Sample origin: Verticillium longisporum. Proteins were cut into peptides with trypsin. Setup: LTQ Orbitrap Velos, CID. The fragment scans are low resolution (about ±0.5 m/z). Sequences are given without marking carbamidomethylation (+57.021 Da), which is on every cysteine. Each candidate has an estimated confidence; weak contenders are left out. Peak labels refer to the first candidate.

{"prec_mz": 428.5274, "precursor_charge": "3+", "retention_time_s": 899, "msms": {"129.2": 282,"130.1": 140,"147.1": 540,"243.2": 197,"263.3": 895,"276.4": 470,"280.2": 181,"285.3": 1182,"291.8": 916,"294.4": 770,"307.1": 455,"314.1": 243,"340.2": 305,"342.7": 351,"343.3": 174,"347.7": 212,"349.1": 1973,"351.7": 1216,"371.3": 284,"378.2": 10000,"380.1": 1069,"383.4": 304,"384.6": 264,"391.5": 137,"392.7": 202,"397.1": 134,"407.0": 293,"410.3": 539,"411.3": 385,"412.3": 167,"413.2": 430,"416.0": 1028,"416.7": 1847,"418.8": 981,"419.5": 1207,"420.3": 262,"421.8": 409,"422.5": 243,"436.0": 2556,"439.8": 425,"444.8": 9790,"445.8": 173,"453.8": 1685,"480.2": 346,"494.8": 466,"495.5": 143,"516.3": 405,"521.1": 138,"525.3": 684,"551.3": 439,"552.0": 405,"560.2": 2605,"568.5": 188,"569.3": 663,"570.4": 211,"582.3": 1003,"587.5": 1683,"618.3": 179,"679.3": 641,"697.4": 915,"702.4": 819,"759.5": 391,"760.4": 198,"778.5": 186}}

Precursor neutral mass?
Computed: 1282.560 Da. Method: (m/z − 1.00728) × 3.

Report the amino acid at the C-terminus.
K = lysine.

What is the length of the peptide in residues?
It has 12 residues.

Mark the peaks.
307.1: y2 +CK; 378.2: y3 +A; 525.3: y4 +F; 263.3: y4^2; 582.3: y5 +G; 291.8: y5^2; 697.4: y6 +D; 349.1: y6^2; 243.2: b2 +KN; 516.3: b5 +GES; 587.5: b6 +A; 294.4: b6^2; 702.4: b7 +D; 351.7: b7^2; 759.5: b8 +G; 380.1: b8^2; 453.8: b9^2 +F; 129.2: y1-H2O; 419.5: y8-H2O^2; 285.3: b6-H2O^2; 444.8: b9-H2O^2; 760.4: b8 isotope

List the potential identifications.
{"KNGESADGFACK": 0.99}

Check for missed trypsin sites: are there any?
missed=1; after K1.

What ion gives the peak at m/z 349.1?
The m/z 349.1 peak is y6^2, meaning the last 6 residues (DGFACK), charge 2+.